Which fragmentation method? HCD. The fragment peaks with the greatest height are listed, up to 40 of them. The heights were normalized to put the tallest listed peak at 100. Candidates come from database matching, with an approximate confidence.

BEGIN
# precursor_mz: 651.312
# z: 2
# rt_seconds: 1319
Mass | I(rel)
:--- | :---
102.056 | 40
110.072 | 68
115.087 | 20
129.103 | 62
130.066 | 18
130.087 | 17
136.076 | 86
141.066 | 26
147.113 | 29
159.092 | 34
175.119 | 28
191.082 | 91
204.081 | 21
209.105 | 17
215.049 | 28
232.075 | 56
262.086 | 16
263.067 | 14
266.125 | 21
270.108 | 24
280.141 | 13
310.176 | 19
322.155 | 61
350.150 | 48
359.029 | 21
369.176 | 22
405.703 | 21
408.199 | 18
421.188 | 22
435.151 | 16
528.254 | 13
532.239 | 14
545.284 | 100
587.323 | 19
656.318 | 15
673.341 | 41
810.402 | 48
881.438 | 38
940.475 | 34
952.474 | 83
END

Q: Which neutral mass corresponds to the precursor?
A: Neutral mass = 2 × (m/z − 1.00728) = 1300.609 Da.

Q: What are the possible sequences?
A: YWAAHQPWSR (prob. 99%)

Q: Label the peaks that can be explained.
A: 110.07 imm(H), 136.08 imm(Y), 159.09 imm(W), 175.12 y1, 209.11 AH internal, 266.13 HQ internal, 280.14 AAH internal, 322.16 a2, 350.15 b2, 405.70 y6++, 408.20 AAHQ internal, 421.19 b3, 528.25 y4-NH3, 545.28 y4, 656.32 y5-NH3, 673.34 y5, 810.40 y6, 881.44 y7, 952.47 y8

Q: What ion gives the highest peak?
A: You are looking at y4 at m/z 545.284, which corresponds to the last 4 residues (PWSR), charge 1+.

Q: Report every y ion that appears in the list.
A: y1, y4, y5, y6, y7 and y8.